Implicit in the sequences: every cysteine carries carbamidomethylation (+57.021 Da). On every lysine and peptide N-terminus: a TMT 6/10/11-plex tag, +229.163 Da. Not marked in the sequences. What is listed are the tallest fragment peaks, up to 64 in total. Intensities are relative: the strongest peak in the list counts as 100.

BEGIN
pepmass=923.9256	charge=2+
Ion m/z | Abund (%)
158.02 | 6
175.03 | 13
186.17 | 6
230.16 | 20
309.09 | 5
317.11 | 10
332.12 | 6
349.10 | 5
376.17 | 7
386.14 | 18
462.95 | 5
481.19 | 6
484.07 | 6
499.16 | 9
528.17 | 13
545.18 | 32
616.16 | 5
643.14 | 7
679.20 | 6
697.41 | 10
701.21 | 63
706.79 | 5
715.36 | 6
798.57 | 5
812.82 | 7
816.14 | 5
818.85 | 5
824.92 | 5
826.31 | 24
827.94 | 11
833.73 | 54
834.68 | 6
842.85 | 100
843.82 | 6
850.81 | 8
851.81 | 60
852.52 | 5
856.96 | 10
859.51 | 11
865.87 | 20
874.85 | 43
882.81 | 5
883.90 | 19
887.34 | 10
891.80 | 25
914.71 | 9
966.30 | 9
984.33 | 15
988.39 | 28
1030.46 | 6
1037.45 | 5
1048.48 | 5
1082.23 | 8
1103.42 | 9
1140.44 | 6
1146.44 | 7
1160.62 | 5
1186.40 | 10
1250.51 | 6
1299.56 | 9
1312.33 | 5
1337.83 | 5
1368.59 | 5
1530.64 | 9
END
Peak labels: 175.03: y1, 349.10: y3, 545.18: y5, 701.21: y7, 887.34: y9, 988.39: y10, 1103.42: y11, 1250.51: y12, 1530.64: y14, 317.11: b1, 484.07: b2, 1146.44: b8, 158.02: y1-NH3, 332.12: y3-NH3, 528.17: y5-NH3, 386.14: b2-H3PO4, 499.16: b3-H3PO4, 1048.48: b8-H3PO4, 1186.40: b9-NH3, 874.85: p-H3PO4²⁺, 914.71: p-H2O²⁺
Proposed peptides: {"SS(+79.97)LM(+15.99)DTADGVPVSSR": "95%"}
Modified residues: phosphorylation on S2 and oxidation on M4; Elemental formula: C69[13C]4H125N19[15N]O31PS; Calculated monoisotopic mass: 1845.8382 Da; Bonds covered: 10 of 14; From protein: Disco-interacting protein 2 homolog B (DIP2B, Q9P265); Location: 258-272; Taxon: Homo sapiens

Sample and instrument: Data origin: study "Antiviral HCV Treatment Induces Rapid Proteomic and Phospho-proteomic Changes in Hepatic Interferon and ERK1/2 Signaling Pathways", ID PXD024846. Taxonomy: Homo sapiens. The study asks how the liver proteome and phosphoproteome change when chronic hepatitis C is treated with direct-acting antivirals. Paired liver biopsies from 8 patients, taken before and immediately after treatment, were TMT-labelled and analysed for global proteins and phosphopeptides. Conditions of this sample: material: liver biopsy; clinical group: chronic hepatitis C virus infection; treatment: before and after direct-acting antiviral therapy mixed in TMT plex. Instrument: Orbitrap Fusion. Fragment masses are of low resolution, good to about 0.5 m/z.